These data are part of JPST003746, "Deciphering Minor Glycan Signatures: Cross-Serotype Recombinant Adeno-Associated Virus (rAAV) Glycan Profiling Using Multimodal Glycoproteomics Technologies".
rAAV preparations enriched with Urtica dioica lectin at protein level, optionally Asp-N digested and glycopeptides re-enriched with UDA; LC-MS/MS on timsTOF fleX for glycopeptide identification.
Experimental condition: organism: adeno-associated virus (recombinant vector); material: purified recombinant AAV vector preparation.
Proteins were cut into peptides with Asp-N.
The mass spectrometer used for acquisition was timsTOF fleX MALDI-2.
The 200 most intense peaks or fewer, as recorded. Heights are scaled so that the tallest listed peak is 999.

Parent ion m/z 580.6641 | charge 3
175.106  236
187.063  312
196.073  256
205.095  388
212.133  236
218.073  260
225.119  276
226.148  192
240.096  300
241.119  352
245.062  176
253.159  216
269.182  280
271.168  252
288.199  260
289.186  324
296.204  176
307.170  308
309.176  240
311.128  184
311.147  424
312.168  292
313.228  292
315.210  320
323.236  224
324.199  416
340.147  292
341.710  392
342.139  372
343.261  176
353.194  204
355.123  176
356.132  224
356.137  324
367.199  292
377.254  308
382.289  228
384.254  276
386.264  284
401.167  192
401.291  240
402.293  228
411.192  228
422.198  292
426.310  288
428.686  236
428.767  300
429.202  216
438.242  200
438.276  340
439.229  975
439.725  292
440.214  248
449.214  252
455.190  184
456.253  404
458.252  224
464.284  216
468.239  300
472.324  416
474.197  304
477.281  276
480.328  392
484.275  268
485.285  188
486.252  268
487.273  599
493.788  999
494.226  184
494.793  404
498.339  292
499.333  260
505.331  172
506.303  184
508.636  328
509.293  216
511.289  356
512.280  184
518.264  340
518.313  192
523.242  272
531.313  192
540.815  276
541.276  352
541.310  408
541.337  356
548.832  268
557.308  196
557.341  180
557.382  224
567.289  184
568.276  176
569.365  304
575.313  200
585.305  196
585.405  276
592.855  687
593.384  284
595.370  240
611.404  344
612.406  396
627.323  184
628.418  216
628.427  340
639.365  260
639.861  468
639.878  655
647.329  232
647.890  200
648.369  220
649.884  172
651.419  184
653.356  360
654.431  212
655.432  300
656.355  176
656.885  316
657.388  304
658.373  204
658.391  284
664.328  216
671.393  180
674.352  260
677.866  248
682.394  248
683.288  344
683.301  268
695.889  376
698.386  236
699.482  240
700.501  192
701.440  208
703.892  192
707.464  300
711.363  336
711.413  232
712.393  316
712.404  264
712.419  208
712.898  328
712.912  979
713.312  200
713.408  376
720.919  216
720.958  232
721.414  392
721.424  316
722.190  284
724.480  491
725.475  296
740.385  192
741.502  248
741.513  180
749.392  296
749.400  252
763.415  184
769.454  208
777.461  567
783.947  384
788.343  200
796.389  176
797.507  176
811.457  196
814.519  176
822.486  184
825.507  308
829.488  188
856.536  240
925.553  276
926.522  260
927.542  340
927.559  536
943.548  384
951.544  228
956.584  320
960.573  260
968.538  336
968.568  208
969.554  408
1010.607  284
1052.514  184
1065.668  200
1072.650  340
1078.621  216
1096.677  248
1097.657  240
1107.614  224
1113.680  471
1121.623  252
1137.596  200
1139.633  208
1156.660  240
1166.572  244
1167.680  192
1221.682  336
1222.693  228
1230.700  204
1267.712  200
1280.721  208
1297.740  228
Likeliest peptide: DALQQAKEDLARLLR (confidence 90%)
PTMs: none | Error: +0.9 ppm | Intensity explained: 14% | Bond coverage: 11 of 14 | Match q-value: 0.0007 | Observed mass: 1738.970 Da | Order taken from the database: D1-A2, K7-E8, L14-R15
Annotation: 288.199 is y2, 384.254 is y3-NH3, 401.291 is y3, 411.192 is b4-NH3, 428.767 is y7++, 548.832 is y9-NH3++, 557.341 is y9++, 557.382 is y4, 592.855 is y10++, 611.404 is y5-NH3, 628.427 is y5, 647.890 is y11-H2O++, 648.369 is y11-NH3++, 656.885 is y11++, 657.388 is y11++ isotope, 712.404 is y12-NH3++, 720.919 is y12++, 721.424 is y12++ isotope, 724.480 is y6-NH3, 741.502 is y6, 777.461 is y13++, 856.536 is y7, 968.538 is y8-NH3, 1113.680 is y9, 1166.572 is b11-NH3, 1167.680 is y10-NH3